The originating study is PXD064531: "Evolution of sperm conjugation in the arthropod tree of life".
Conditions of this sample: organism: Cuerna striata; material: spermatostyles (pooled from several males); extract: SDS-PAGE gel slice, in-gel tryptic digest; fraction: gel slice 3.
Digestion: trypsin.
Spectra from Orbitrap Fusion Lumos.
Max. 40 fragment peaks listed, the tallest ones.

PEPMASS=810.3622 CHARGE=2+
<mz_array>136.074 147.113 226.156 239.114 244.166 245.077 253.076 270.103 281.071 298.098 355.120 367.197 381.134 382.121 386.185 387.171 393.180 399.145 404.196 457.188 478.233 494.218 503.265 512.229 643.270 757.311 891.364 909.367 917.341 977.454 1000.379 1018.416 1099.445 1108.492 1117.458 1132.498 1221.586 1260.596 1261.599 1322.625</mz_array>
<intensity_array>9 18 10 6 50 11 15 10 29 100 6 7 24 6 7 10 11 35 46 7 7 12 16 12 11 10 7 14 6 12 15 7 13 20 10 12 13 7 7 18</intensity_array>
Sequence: C[Carbamidomethyl]HTIMNC[Carbamidomethyl]TVVC[Carbamidomethyl]PK, probability 99%
Modified residues: carbamidomethylation on C1, carbamidomethylation on C7 and carbamidomethylation on C11; Monoisotopic mass: 1618.7088 Da; Error: +0.6 ppm; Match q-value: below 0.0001; Observed mass: 1618.710 Da; Stretches of unproven order: C1-H2, T8-V9
Fragment matches: y1 (147.113); y2-H2O (226.156); HT internal (239.114); y2 (244.166); a2 (270.103); b2 (298.098); b3-H2O (381.134); y3-H2O (386.185); y3-NH3 (387.171); b3 (399.145); y3 (404.196); b4-H2O (494.218); y4 (503.265); b4 (512.229); b5 (643.270); b6 (757.311); b7 (917.341); y8 (977.454); b8-H2O (1000.379); b9-H2O (1099.445); y9 (1108.492); b9 (1117.458); y10 (1221.586); y11 (1322.625)